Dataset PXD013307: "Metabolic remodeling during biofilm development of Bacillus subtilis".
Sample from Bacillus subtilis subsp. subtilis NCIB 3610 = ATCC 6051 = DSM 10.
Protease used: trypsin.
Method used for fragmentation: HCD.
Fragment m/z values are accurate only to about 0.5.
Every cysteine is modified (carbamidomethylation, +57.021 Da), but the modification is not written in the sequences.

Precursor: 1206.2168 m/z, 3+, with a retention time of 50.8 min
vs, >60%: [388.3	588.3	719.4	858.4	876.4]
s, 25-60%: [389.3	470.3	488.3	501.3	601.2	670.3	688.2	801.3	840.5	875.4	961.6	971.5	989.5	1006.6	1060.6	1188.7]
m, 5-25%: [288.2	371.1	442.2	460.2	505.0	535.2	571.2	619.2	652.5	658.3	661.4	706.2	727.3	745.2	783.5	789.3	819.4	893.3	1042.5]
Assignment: RAGHTEAAVDLAEACGSPGAGVICEIMNEDGTMAR [tentative]
Fragment assignments:
  460.2 y4-H2O+
  505.0 b10++
  535.2 y5+
  652.5 b6+ or b13-H2O++
  661.4 b13++
  706.2 b7-NH3+
  875.4 b9-H2O+ or y8-H2O+
  893.3 y8+